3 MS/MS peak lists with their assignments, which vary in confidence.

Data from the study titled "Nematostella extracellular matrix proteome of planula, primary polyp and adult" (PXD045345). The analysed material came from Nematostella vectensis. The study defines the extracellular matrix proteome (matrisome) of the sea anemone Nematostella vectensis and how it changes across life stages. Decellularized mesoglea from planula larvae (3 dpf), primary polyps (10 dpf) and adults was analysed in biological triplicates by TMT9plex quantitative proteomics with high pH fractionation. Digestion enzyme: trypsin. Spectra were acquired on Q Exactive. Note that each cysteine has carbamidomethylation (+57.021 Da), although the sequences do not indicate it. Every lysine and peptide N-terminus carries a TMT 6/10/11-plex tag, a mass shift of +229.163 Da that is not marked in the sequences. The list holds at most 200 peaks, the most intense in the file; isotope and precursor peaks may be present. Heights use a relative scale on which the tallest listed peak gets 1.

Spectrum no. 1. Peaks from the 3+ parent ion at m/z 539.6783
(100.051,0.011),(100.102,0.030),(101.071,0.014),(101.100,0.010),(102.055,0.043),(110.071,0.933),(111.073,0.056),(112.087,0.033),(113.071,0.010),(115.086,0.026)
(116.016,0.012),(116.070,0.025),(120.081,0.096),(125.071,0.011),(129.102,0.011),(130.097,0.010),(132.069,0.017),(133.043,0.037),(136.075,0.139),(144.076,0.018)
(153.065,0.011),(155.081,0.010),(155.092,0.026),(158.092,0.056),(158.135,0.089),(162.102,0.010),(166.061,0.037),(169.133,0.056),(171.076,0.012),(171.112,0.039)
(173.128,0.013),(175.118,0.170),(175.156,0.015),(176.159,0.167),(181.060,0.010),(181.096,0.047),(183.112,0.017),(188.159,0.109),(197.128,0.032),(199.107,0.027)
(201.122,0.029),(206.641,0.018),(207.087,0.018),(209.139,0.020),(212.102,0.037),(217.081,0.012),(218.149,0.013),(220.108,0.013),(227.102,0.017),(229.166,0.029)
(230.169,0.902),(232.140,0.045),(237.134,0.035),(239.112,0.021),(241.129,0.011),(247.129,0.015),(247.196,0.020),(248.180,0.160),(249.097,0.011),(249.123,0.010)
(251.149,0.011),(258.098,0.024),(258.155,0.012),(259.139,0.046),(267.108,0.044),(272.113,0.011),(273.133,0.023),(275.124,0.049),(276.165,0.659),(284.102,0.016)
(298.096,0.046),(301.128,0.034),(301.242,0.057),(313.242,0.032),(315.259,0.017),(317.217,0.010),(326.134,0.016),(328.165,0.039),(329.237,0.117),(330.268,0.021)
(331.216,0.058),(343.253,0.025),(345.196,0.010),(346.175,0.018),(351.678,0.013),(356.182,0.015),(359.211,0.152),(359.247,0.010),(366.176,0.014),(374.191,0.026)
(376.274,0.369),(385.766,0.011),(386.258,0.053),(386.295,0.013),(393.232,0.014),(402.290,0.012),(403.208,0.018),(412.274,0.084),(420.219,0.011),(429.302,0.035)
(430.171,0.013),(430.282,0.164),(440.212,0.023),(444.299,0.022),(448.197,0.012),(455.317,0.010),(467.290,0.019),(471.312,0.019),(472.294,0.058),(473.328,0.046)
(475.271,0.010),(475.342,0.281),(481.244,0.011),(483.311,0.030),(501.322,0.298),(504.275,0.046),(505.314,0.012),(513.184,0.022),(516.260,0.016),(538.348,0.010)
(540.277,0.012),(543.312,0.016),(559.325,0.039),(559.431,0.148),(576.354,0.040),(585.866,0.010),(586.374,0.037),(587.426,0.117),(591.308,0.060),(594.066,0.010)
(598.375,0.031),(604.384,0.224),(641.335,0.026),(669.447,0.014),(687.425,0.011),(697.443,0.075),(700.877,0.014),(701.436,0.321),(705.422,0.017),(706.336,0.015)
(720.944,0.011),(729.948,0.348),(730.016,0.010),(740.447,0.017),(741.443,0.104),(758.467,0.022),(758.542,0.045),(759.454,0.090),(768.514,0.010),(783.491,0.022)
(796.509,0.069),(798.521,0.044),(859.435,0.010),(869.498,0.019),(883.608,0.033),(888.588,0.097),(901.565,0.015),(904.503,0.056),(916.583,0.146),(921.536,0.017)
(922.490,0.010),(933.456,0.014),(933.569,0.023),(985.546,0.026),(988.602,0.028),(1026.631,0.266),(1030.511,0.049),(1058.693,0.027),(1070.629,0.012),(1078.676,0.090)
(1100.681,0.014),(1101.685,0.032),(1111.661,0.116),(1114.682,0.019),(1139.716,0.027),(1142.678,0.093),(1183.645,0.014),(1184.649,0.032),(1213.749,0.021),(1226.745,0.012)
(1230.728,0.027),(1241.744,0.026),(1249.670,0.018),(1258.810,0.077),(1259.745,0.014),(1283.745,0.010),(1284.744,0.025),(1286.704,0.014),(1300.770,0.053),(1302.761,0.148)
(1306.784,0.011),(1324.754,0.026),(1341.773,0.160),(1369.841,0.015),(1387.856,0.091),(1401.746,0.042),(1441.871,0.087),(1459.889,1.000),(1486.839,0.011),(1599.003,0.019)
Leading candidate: ELSKPEVK
Match confidence: 98%
Chemical formula: C65[13C]12H132N13[15N]3O20
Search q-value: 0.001
Protein match: C2 domain-containing protein (NEMVEDRAFT_v1g116171, A7SF82)
Peak identities:
y1: 376.274
y2: 475.342
y3: 604.384
y4: 701.436
y5: 1058.693
y7: 1258.810
b1: 359.211
b2: 472.294
b3: 559.325
b4: 916.583
b6: 1142.678
b7: 1241.744
y1-NH3: 359.247
y3-H2O: 586.374
a1: 331.216
a2: 444.299
a4: 888.588
a6: 1114.682
a7: 1213.749
imm. E: 102.055
whole tag: 230.169

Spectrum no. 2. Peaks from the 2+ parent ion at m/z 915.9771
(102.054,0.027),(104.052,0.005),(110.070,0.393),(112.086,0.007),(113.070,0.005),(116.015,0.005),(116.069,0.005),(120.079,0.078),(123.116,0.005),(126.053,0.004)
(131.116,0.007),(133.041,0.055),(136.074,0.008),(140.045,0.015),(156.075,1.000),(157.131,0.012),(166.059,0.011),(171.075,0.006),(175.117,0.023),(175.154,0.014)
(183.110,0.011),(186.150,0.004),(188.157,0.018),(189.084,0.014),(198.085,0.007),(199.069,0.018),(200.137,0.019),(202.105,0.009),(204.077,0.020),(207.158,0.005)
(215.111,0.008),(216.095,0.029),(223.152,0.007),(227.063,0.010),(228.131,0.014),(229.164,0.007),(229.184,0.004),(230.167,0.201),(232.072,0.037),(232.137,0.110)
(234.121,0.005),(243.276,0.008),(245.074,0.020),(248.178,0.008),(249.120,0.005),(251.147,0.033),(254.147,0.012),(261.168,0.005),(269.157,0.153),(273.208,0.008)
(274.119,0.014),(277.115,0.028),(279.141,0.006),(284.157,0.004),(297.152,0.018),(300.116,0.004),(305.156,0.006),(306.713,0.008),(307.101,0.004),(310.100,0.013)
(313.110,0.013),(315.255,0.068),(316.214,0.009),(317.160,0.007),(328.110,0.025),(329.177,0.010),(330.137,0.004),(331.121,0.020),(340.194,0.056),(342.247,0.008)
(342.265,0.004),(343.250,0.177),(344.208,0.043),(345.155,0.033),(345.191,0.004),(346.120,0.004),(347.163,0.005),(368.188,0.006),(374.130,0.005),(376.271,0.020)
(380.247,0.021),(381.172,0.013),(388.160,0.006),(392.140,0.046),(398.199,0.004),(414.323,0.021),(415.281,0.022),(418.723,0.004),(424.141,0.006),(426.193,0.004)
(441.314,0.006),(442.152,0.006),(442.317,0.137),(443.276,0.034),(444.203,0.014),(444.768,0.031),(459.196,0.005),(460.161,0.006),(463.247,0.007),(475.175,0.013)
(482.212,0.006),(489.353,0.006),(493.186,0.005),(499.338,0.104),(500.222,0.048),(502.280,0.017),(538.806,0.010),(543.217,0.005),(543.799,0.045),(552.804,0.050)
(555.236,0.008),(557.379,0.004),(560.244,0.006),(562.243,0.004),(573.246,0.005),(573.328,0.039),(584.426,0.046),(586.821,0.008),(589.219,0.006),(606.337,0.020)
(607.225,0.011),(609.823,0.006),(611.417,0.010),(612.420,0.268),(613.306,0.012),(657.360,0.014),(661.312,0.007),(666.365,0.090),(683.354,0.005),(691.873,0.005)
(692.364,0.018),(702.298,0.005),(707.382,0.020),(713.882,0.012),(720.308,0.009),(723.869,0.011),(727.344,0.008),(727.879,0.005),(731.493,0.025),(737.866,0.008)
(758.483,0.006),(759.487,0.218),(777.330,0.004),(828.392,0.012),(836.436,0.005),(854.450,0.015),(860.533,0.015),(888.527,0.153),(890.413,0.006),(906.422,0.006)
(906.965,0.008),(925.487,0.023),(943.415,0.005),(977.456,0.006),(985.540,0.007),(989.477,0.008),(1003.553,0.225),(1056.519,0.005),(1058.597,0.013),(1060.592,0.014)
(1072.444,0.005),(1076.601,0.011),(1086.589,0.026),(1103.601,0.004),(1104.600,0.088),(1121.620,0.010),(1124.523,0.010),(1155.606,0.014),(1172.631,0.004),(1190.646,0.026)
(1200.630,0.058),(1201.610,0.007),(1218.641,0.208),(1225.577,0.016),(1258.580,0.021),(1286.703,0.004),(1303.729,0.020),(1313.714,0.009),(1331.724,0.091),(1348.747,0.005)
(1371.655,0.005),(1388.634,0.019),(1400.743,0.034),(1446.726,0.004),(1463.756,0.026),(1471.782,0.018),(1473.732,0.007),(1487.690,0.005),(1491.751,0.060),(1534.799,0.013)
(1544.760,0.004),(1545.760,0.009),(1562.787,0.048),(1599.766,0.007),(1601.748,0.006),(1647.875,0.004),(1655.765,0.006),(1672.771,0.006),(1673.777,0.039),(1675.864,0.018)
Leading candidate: NVYTFAMSDLLDGR
Match confidence: 75%
Close rivals: something unlisted [25%]
Peak identities:
y1: 175.117
y2: 232.137
y3: 347.163
y5: 573.328
y8: 906.422
y9: 977.456
y10: 1124.523
y11: 1225.577
y12: 1388.634
y13: 1487.690
b1: 344.208
b2: 443.276
b3: 606.337
b4: 707.382
b5: 854.450
b6: 925.487
b7: 1056.519
b9: 1258.580
b10: 1371.655
b12: 1599.766
y2-NH3: 215.111
y3-NH3: 330.137
b5-H2O: 836.436
a1: 316.214
a2: 415.281
imm. M: 104.052
imm. R-NH3: 112.086
imm. F: 120.079
imm. Y: 136.074
whole tag: 230.167

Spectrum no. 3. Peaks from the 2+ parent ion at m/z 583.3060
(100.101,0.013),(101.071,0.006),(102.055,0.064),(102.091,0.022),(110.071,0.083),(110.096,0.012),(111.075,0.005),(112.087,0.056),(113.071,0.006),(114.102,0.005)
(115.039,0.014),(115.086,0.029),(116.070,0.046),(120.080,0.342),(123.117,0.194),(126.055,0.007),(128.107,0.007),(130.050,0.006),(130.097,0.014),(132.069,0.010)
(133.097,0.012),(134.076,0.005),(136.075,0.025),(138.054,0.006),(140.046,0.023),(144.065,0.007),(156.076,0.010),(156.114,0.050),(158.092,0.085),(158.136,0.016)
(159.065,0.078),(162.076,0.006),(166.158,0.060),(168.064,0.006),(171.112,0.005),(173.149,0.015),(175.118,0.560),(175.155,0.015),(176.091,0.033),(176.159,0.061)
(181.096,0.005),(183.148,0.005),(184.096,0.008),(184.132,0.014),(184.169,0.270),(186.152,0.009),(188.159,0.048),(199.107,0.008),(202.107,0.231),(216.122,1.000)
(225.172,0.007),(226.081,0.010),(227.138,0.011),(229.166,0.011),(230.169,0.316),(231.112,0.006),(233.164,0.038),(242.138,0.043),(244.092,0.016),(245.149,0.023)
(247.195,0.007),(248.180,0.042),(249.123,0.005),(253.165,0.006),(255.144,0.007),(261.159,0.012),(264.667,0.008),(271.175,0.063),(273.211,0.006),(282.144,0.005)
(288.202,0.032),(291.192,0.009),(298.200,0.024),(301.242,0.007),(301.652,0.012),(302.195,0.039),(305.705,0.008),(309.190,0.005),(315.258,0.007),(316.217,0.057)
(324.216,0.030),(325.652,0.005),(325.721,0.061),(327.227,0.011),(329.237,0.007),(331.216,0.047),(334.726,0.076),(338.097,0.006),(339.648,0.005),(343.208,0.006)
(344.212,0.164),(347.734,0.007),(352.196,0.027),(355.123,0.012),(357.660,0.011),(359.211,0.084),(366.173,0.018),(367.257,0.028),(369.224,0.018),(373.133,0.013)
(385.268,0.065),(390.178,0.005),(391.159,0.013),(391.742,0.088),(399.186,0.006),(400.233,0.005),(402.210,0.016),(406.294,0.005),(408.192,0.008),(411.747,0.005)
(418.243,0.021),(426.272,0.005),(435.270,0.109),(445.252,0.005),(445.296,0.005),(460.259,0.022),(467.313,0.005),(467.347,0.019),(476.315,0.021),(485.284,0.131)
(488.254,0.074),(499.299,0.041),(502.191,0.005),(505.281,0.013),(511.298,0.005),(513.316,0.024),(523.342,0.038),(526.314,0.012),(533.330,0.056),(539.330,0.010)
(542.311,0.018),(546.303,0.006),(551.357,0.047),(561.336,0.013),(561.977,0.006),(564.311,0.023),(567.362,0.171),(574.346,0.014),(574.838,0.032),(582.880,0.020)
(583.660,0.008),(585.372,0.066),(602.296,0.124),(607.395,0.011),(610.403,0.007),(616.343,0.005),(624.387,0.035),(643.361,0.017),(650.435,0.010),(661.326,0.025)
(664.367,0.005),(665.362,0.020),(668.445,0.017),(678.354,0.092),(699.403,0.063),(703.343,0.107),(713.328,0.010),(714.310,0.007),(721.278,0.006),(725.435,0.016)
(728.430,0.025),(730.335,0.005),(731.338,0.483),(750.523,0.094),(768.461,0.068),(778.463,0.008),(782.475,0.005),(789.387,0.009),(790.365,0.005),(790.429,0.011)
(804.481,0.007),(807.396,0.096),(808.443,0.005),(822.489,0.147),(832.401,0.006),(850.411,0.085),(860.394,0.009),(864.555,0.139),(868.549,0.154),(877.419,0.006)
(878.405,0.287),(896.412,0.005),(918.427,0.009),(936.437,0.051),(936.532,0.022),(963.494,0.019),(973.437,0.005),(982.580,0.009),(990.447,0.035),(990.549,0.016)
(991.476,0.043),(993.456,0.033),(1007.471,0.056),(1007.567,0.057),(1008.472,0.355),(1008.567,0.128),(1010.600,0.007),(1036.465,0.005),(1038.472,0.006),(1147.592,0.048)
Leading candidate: NEEEFLR
Match confidence: 50%
Close rivals: something unlisted [50%]
Peak identities:
y1: 175.118
y2: 288.202
y3: 435.270
y4: 564.311
b1: 344.212
b3: 602.296
b4: 731.338
b5: 878.405
y1-NH3: 158.092
y2-NH3: 271.175
y3-NH3: 418.243
y4-H2O: 546.303
b4-H2O: 713.328
b4-NH3: 714.310
b5-H2O: 860.394
a1: 316.217
a4: 703.343
a5: 850.411
imm. E: 102.055
imm. R-NH3: 112.087
imm. F: 120.080
whole tag: 230.169